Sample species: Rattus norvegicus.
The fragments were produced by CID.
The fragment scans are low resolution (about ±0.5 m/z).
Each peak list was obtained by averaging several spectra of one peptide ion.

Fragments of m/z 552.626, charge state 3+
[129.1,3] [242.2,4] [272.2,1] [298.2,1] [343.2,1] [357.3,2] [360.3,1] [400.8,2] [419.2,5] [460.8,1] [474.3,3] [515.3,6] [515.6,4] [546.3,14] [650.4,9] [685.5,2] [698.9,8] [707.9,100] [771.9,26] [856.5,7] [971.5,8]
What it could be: {"IKDTVKDFYGENVK": "high"}
Chemical formula: C75H118N18O24
Theoretical neutral mass: 1654.8566 Da
Order not shown by the fragments: T4-K6, G10-E11, N12-K14
Matched peaks: y1-H2O at 129.1, b2 at 242.2, b3 at 357.3, y3 at 360.3, b7++ at 400.8, b8++ at 474.3, y13+++ at 515.3, y5 at 546.3, y11++ at 650.4, b6 at 685.5, y12-H2O++ at 698.9, y12++ at 707.9, y13++ at 771.9, y7 at 856.5, y8 at 971.5